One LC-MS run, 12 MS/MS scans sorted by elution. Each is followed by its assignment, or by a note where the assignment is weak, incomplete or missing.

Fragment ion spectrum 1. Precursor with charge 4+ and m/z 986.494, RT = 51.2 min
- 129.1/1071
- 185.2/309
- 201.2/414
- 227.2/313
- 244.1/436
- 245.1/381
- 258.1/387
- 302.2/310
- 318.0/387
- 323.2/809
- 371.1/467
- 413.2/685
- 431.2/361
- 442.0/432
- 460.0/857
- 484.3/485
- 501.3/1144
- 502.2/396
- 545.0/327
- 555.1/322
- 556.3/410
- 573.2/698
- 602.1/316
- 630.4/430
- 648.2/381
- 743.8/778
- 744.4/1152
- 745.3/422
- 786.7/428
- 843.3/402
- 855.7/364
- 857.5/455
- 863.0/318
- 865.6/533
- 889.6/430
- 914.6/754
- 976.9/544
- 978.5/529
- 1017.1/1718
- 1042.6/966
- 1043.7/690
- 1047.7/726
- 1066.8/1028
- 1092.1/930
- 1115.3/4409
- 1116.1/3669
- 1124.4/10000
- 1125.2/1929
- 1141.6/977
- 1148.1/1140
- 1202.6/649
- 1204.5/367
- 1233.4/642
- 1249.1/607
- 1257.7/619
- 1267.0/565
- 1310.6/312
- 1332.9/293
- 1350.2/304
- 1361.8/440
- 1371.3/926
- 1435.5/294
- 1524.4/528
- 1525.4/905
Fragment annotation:
1124.4 y(30)+++
1115.3 y(19)++
501.3 y(4)
1148.1 b(32)+++ or y(31)+++
129.1 y(1)-H2O
1066.8 y(18)++
573.2 b(6)
413.2 b(4)-H2O
1202.6 b(12)
1257.7 y(22)++
1524.4 y(27)++
857.5 b(17)++
630.4 y(5)-H2O
201.2 b(2)
258.1 y(2)-NH3
648.2 y(5)
431.2 b(4)
555.1 b(6)-H2O
1332.9 b(26)++
Peptide call: LSDDAAPPKPPLPEGEVPPPRPPPPDEKDEEFPEQK selected as M+1
Reliability: fairly high, 90%
Elemental formula: C177H269N43O59
Share of listed intensity explained: 45%
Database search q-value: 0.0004
Neutral mass: 3941.947 Da (M+1 peak)

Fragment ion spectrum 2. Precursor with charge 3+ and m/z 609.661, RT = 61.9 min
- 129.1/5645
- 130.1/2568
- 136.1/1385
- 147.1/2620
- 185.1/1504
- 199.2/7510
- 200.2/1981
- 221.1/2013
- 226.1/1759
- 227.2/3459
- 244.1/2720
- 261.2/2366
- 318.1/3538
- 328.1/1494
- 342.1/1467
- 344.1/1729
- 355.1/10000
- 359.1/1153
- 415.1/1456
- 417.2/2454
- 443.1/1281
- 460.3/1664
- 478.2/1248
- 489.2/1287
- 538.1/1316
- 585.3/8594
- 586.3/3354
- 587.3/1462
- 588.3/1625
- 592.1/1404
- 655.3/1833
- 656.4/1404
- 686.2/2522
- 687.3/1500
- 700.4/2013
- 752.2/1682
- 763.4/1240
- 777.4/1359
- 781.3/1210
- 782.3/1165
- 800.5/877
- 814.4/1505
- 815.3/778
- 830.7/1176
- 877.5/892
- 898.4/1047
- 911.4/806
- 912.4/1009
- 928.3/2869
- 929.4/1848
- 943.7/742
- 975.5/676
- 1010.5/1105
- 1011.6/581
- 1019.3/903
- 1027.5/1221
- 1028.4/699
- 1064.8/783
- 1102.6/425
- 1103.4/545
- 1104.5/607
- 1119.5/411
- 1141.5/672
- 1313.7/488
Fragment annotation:
585.3 y(6)
199.2 a(2)
129.1 y(1)-H2O
318.1 y(3)
227.2 b(2)
586.3 y(6) 13C
928.3 y(9)
244.1 y(2)-NH3
147.1 y(1)
417.2 y(4)
261.2 y(2)
700.4 y(7)
929.4 y(9) 13C
814.4 y(8)
328.1 b(3)
1027.5 y(10)
1010.5 y(10)-NH3
898.4 b(9)
800.5 y(16)++
911.4 y(9)-NH3
815.3 y(8) 13C
1028.4 y(10) 13C
1011.6 y(10)-NH3 13C
Peptide call: LITSVGDIVNNDPAVGNK selected as M+1
Reliability: high, 98%
Elemental formula: C78H132N22O28
Share of listed intensity explained: 49%
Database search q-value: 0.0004
Neutral mass: 1825.961 Da (M+1 peak)

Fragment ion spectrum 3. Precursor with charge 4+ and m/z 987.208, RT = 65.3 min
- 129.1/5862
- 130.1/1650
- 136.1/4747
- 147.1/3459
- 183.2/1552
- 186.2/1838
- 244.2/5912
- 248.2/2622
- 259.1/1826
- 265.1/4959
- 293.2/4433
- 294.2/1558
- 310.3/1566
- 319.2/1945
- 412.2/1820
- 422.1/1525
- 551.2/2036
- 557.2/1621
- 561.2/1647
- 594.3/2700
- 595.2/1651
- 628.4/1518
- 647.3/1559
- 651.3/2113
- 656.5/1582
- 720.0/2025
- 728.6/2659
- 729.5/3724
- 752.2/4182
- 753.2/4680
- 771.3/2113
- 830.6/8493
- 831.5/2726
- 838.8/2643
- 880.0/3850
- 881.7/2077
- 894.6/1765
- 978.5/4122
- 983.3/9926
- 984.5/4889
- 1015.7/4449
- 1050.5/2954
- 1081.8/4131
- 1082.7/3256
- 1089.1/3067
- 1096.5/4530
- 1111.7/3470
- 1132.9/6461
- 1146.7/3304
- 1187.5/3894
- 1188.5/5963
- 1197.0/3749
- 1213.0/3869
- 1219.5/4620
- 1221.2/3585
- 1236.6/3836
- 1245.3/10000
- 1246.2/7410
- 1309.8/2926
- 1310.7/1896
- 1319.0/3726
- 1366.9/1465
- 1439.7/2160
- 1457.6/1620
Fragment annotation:
1132.9 y(29)+++
129.1 y(1)-H2O
265.1 a(2)
136.1 Y immonium
293.2 b(2)
1081.8 y(18)++
1187.5 y(10)
880.0 y(22)+++
1197.0 y(20)++
1319.0 y(22)++
147.1 y(1)
1146.7 y(19)++
1089.1 y(28)+++
1050.5 y(9)
1309.8 b(11)
594.3 y(10)++
248.2 y(2)
1439.7 b(12)-NH3 or b(24)-H2O++
551.2 b(4)
319.2 y(3)
1310.7 b(11) 13C
561.2 y(5)
422.1 b(3)
Peptide call: YEEEMSKNIGKFPTETQEEFLN[+0.9840]IHQECEIEATK
Reliability: low, 60%
Other possibilities: YEEEMSKNIGKFPTETQ[+0.9840]EEFLNIHQECEIEATK [very low, 15%]; YEEEMSKNIGKFPTETQEEFLNIHQ[+0.9840]ECEIEATK [very low, 5%]; YEEEMSKN[+0.9840]IGKFPTETQEEFLNIHQECEIEATK [very low, 5%]
Same sequence; the site is what is uncertain.
Neutral mass: 3944.803 Da

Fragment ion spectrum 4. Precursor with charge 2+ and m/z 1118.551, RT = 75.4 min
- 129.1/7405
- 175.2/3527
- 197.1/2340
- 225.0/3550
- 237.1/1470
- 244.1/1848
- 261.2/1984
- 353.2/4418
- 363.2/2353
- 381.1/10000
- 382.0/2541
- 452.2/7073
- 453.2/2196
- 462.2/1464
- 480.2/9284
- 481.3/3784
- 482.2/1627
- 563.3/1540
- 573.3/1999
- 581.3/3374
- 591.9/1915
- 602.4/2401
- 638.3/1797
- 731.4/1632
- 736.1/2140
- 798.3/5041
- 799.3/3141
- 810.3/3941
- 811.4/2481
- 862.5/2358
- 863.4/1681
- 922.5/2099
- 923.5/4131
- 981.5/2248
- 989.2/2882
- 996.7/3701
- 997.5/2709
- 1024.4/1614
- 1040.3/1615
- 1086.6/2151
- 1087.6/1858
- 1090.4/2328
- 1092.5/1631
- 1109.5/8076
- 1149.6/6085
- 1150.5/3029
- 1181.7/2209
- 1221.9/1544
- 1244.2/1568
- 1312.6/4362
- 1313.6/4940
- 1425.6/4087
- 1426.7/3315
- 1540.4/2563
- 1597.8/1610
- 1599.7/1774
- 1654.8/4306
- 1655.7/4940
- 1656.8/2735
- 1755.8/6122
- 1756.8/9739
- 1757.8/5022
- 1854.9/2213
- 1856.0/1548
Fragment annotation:
381.1 b(4)
480.2 b(5)
1109.5 prec-H2O++
129.1 a(2)
452.2 a(5)
1755.8 y(16)
1149.6 y(10)
1655.7 y(15) 13C
353.2 a(4)
1312.6 y(11)
1654.8 y(15)
923.5 b(10)
1425.6 y(12)
810.3 b(9)
481.3 b(5) 13C
996.7 y(18)++
175.2 y(1)
581.3 b(6)
1426.7 y(12) 13C
1150.5 y(10) 13C
382.0 b(4) 13C
811.4 b(9) 13C
602.4 y(5)
862.5 y(7)
363.2 b(4)-H2O
1854.9 y(17)
1086.6 b(11)
1087.6 b(11) 13C
244.1 b(3)
638.3 b(7)
863.4 y(7) 13C
731.4 y(6)
1092.5 y(9)
1040.3 y(19)++
1597.8 y(14)
1856.0 y(17) 13C
563.3 b(6)-H2O
462.2 b(5)-H2O
Peptide call: VGSHVTGGDIYGMVMENSLIR selected as M+1
Reliability: high, 99%
Elemental formula: C95H155N27O31S2
Share of listed intensity explained: 66%
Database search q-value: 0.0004
Neutral mass: 2235.087 Da (M+1 peak)

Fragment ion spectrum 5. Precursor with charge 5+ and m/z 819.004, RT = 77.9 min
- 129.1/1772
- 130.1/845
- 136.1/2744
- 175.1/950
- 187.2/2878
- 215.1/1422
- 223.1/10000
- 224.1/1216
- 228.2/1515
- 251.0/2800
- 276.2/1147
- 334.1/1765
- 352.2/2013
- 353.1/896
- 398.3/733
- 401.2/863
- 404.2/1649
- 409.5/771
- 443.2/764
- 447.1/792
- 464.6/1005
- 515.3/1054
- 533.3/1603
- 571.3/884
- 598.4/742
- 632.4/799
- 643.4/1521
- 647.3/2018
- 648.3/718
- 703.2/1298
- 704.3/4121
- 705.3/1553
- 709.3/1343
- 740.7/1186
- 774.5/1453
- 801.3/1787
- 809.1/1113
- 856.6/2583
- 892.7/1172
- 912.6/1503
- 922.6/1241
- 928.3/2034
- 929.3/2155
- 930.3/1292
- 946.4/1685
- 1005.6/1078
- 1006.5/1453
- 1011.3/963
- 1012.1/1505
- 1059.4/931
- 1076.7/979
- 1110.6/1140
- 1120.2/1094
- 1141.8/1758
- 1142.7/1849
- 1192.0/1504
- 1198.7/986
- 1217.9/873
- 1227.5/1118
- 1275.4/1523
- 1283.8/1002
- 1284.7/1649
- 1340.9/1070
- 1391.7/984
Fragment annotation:
223.1 a(2)
704.3 y(6)
251.0 b(2)
136.1 Y immonium
647.3 y(5)
352.2 b(3)
801.3 y(7)-NH3
334.1 b(3)-H2O
946.4 y(8)
404.2 y(3)
533.3 y(4)
705.3 y(6) 13C
1012.1 b(17)++
276.2 y(2)
1227.5 y(21)++
515.3 y(4)-H2O
175.1 y(1)
1059.4 y(9)
632.4 b(6)-H2O
447.1 b(4)-H2O
409.5 y(7)++
648.3 y(5) 13C
Peptide call: SYTLNAVSFHFLQEQKEDVQHSIITDLQNGNEQTR selected as M+1
Reliability: fairly high, 85%
Elemental formula: C177H273N51O61
Share of listed intensity explained: 44%
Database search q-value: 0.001
Neutral mass: 4089.984 Da (M+1 peak)

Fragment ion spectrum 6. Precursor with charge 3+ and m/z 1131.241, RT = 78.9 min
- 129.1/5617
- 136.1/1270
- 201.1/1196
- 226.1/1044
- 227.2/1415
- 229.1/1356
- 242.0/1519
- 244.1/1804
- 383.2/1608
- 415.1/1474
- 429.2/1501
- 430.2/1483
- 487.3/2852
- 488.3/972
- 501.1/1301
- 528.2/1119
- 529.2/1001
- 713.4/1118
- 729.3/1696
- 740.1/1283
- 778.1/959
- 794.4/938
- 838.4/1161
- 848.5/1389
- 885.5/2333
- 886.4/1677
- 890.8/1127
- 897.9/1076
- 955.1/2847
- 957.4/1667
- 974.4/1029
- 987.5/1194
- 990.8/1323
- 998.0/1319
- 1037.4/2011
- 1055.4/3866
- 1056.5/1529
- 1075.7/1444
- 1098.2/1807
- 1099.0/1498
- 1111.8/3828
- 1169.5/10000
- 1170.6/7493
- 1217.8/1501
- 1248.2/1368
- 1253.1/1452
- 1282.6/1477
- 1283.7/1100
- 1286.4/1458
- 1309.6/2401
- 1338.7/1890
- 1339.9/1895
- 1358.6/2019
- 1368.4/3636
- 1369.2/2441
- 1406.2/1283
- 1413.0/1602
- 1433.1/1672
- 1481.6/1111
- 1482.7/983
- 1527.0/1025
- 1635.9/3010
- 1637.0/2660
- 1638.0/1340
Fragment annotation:
1169.5 y(11)
1170.6 y(11) 13C
129.1 y(1)-H2O
1111.8 b(21)++
1368.4 y(26)++
487.3 y(5)
955.1 b(18)++
1037.4 b(10)
1339.9 y(25)++
244.1 y(5)++
729.3 y(7)
957.4 y(9)
1217.8 b(23)++
430.2 y(4)
1282.6 y(12)
415.1 b(4)
229.1 b(2)
990.8 y(19)++
201.1 a(2)
528.2 b(5)
713.4 b(7)
1481.6 b(28)++
1283.7 y(12) 13C
897.9 b(17)++
1482.7 y(14)
488.3 y(5) 13C
Peptide call: VEGELKGPNIDMKGPEVDVTIPDVELEGPEGK selected as M+1
Reliability: high, 99%
Elemental formula: C147H240N36O53S
Share of listed intensity explained: 51%
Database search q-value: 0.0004
Neutral mass: 3390.701 Da (M+1 peak)

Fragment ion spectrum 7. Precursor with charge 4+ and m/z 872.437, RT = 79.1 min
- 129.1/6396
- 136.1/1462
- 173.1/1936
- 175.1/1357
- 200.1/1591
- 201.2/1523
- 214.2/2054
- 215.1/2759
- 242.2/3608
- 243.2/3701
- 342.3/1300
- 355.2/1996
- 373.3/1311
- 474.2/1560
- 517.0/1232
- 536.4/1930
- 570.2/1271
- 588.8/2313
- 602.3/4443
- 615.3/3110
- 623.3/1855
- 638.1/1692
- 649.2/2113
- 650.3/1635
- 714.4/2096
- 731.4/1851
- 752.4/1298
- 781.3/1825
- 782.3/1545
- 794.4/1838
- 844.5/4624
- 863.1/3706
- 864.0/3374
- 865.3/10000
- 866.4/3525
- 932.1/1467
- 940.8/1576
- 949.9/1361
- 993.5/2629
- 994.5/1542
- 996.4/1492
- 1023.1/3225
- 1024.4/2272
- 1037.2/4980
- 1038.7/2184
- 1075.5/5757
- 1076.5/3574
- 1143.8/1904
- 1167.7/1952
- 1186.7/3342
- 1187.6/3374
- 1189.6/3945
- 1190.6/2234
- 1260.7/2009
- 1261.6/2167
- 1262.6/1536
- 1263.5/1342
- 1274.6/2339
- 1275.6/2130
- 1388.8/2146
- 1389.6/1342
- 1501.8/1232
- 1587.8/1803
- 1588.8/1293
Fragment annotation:
129.1 y(1)-H2O
1037.2 y(19)++
844.5 y(7)
602.3 y(5)
1189.6 y(22)++
1187.6 y(10)
615.3 b(7)
993.5 b(11) or y(18)++
1274.6 y(11)
1275.6 y(11) 13C
714.4 y(6)-NH3
731.4 y(6)
794.4 y(14)++
1587.8 y(14)
638.1 y(11)++
200.1 b(2)
949.9 b(21)++
1588.8 y(14) 13C
Peptide call: KAPGFGGFGSSGGSSMSNNAVSLISETIIEPEKTK selected as M+2
Reliability: medium, 75%
Other possibilities: KAPGFGGFGSSGGSSMSNN[+0.9840]AVSLISETIIEPEKTK selected as M+1 [very low, 5%]; KAPGFGGFGSSGGSSMSN[+0.9840]NAVSLISETIIEPEKTK selected as M+1 [very low, 5%]
The 1 Da shift has two readings: isotope or deamidation.
Neutral mass: 3485.719 Da (M+2 peak)

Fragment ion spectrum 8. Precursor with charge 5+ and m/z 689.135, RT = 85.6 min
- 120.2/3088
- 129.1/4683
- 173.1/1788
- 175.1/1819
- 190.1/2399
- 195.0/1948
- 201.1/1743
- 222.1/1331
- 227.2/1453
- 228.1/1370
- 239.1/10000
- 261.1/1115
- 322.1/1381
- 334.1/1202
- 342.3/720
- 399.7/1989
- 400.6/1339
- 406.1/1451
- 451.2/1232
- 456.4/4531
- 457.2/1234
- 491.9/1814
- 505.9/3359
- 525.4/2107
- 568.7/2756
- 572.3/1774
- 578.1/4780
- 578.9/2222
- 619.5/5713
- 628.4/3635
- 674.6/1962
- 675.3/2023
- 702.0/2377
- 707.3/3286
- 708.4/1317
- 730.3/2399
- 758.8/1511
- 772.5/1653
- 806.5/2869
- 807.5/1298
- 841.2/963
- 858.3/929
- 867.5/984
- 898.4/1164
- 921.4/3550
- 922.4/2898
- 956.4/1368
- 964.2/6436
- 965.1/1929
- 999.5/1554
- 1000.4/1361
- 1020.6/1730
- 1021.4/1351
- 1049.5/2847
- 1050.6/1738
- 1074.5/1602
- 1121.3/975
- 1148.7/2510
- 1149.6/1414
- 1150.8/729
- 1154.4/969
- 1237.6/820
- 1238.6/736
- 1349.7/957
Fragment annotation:
239.1 b(2)
964.2 y(16)++
578.1 y(4) or b(11)++
456.4 b(8)++
628.4 b(12)++
921.4 y(7)
505.9 b(9)++
707.3 y(5)
120.2 F immonium
806.5 y(6)
1049.5 y(8)
1148.7 y(9)
702.0 b(13)++
525.4 y(8)++
399.7 b(7)++
175.1 y(1)
572.3 b(5)
1050.6 y(8) 13C
1020.6 y(17)++
1149.6 y(9) 13C
322.1 y(2)
708.4 y(5) 13C
807.5 y(6) 13C
1154.4 b(11)
841.2 b(23)+++
1237.6 b(12)-H2O
1238.6 b(12)-H2O 13C
Peptide call: THPVHPELVSGTFLCM[+15.9949]D[-18.0106]CQSIVKDVEQQFR
Reliability: medium, 65%
Other possibilities: THPVHPELVSGTFLCM[+15.9949]DCQS[-18.0106]IVKDVEQQFR [very low, 20%]
Same sequence; the site is what is uncertain.
Neutral mass: 3440.639 Da

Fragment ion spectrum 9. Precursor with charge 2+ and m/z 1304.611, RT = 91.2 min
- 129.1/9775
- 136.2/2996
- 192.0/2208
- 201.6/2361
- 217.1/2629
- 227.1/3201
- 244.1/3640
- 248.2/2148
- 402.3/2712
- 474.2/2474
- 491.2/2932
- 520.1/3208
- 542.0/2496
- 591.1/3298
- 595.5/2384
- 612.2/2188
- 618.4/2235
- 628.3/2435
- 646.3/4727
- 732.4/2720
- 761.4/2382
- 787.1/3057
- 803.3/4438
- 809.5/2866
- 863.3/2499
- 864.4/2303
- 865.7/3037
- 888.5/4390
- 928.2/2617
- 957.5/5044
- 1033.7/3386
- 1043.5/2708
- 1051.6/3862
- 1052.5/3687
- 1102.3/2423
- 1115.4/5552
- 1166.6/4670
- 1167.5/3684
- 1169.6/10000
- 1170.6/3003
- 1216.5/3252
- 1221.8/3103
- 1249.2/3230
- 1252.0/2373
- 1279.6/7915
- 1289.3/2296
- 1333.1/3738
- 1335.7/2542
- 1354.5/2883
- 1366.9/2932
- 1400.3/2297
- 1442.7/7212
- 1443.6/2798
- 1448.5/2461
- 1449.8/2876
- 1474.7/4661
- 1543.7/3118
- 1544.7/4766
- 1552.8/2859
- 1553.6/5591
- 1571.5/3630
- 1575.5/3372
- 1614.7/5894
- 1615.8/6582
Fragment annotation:
1279.6 y(11)
1442.7 y(12)
1615.8 y(14) 13C
1614.7 y(14)
1166.6 y(10)
888.5 y(8)
1051.6 y(9)
1167.5 y(10) 13C
227.1 b(2)-H2O
1543.7 y(13)
136.2 Y immonium
1443.6 y(12) 13C
402.3 y(3)
217.1 a(2)
863.3 b(7)-NH3
474.2 b(4)
Peptide call: MLNDDQYLATYIDYGNSEVLNR selected as M+1
Reliability: fairly high, 90%
Elemental formula: C113H171N29O40S
Share of listed intensity explained: 29%
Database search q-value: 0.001
Neutral mass: 2607.207 Da (M+1 peak)

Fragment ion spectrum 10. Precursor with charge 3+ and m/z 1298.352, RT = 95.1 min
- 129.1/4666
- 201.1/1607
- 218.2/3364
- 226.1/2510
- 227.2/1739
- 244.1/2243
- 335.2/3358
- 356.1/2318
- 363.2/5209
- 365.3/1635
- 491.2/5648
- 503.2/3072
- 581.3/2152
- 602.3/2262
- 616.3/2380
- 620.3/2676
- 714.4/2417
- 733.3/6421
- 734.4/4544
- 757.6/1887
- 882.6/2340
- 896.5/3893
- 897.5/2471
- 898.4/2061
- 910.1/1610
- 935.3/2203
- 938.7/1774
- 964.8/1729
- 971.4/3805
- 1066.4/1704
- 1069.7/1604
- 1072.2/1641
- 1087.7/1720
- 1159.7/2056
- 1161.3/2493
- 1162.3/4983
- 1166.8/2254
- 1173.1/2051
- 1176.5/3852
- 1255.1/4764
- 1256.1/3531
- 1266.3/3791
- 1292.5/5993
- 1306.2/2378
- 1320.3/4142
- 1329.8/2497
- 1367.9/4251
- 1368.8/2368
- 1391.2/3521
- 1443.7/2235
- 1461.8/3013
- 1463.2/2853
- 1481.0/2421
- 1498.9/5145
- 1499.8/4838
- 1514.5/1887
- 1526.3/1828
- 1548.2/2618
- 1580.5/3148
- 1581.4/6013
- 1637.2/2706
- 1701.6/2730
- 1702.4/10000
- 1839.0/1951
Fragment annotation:
733.3 b(7)
491.2 b(5)
363.2 b(4)
1498.9 y(27)++
129.1 b(2)
896.5 b(8)
971.4 y(9)
218.2 y(2)
335.2 a(4)
1580.5 y(28)++
503.2 y(5)
1701.6 y(30)++
1637.2 y(29)++
620.3 b(6)
226.1 b(3)
1329.8 y(13)
1161.3 b(20)++
897.5 b(8) 13C
616.3 y(6)
602.3 b(6)-H2O
1159.7 y(11)
201.1 y(2)-NH3
Peptide call: AGPHKEIYPYVIQELRPTLDELGISTPEELGLDKA selected as M+1
Reliability: high, 98%
Elemental formula: C176H279N43O56
Share of listed intensity explained: 37%
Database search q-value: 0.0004
Neutral mass: 3892.034 Da (M+1 peak)

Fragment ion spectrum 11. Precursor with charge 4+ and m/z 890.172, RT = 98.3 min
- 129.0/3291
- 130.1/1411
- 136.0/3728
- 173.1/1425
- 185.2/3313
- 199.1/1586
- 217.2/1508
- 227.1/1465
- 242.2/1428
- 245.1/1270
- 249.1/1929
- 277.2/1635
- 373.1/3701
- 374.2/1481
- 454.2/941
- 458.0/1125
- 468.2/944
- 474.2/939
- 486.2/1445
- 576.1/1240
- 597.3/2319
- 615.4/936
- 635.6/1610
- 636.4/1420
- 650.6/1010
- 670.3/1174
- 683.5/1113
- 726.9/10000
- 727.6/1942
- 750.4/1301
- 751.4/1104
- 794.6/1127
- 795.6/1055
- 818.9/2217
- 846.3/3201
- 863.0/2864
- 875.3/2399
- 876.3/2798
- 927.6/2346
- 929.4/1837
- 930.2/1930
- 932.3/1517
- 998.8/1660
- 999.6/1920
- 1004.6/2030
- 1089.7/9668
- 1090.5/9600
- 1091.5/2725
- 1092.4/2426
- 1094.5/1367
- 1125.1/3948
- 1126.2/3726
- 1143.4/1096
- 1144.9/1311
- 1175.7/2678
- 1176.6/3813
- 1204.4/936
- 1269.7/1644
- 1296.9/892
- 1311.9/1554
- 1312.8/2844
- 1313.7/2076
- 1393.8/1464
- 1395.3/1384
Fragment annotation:
726.9 y(19)+++
1089.7 y(19)++
1125.1 y(20)++ or y(29)+++
136.0 Y immonium
185.2 b(2)
846.3 y(22)+++
863.0 y(15)++
1175.7 y(21)++
875.3 y(23)+++
927.6 y(16)++
597.3 y(5)
1393.8 y(24)++
245.1 y(2)-NH3
794.6 y(14)++
Peptide call: IATPFQLYSWTAPQVEHAMDCVRAEDAYTSR selected as M+1
Reliability: fairly high, 90%
Elemental formula: C157H234N42O49S2
Share of listed intensity explained: 35%
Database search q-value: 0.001
Neutral mass: 3556.659 Da (M+1 peak)

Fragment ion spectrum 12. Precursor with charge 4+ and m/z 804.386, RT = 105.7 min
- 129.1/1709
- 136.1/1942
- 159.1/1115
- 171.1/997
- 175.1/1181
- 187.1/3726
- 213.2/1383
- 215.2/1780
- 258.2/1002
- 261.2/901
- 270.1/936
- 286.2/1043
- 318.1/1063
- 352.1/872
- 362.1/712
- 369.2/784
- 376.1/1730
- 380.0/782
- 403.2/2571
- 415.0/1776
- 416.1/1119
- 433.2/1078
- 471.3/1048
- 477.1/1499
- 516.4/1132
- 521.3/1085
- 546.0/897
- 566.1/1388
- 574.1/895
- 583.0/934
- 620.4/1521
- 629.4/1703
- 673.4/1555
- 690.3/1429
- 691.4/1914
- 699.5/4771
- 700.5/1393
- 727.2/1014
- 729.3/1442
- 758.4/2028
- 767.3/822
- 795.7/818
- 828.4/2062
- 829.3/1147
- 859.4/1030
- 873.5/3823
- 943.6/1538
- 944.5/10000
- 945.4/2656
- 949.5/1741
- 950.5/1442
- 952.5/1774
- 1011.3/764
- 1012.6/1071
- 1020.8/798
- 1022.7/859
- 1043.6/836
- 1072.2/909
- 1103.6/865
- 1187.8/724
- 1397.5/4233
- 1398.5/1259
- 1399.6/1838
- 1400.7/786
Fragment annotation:
699.5 y(12)++
1397.5 y(12)
828.4 b(7)
136.1 Y immonium
949.5 y(8)
620.4 y(5)
729.3 b(6)
1398.5 y(12) 13C
175.1 y(1)
829.3 b(7) 13C
159.1 W immonium
521.3 y(4)
1012.6 b(9)
286.2 b(2)
258.2 a(2)
261.2 y(4)++
Peptide call: WVDTQVVLAMPYDTPVPGYMNNTVNTMR selected as M+2
Reliability: fairly high, 90%
Elemental formula: C142H218N36O43S3
Share of listed intensity explained: 27%
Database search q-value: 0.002
Neutral mass: 3213.515 Da (M+2 peak)

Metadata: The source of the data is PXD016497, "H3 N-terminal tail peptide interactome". The specimen is from Xenopus laevis. Sample details: material: egg extract; extract: biotinylated H3.3 N-terminal tail peptide pull-down, streptavidin beads. Proteolytic enzyme: trypsin. Spectra were recorded on Orbitrap Fusion using HCD fragmentation. Fragment m/z values are accurate only to about 0.5.